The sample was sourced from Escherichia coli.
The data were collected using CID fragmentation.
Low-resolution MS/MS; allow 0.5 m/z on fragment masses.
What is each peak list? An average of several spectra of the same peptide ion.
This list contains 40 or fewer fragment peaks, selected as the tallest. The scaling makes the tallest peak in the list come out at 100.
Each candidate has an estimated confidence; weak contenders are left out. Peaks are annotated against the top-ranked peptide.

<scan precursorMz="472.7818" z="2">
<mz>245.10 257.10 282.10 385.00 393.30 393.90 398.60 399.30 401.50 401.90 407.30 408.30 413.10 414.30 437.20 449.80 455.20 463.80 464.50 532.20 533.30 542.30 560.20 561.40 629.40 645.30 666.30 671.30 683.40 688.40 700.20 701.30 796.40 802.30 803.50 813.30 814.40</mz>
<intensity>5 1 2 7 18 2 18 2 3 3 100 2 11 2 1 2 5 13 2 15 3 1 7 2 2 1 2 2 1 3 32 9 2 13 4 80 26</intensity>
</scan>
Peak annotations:
mz,ion
407.30,b8 2+
813.30,b8
700.20,b7
814.40,b8 iso1
532.20,b5
802.30,y7
463.80,precursor-H2O 2+
413.10,y4
701.30,b7 iso1
385.00,b4
560.20,y5
245.10,y2
533.30,b5 iso1
401.50,y7 2+
688.40,y6
671.30,y6-NH3
414.30,y4 iso1
Assignment: AANKFPAII
Chance of being right: 99%
Elemental formula: C45H73N11O11 | Theoretical neutral mass: 943.5491 Da | Explained intensity: 82% | Protein's organism: Escherichia coli